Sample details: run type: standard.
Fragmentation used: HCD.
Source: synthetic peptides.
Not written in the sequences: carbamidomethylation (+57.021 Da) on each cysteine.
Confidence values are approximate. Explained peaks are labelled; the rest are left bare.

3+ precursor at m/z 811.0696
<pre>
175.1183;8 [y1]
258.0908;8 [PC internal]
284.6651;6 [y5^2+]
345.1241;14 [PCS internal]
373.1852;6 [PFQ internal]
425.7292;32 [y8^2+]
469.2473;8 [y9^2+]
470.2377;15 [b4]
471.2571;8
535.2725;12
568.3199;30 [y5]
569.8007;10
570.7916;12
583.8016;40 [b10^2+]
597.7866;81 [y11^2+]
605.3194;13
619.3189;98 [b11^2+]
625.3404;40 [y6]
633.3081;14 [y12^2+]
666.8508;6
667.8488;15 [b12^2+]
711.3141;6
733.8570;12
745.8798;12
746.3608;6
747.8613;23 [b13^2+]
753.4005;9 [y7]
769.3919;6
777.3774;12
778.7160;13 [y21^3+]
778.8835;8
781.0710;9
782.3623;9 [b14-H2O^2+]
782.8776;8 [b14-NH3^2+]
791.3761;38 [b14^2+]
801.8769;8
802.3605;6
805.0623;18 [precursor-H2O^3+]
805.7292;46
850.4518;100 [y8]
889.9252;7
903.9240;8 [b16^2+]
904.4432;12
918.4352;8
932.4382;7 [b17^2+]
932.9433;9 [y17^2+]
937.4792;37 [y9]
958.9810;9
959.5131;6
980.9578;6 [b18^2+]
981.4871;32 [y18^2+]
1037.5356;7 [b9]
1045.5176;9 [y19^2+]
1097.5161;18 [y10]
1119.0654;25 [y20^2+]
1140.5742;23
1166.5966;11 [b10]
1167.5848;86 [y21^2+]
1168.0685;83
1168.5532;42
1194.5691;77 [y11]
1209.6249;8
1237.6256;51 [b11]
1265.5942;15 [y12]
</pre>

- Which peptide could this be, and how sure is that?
  PPFQPRSVQEAPCSPQGPPAQR
Posterior probability: 99%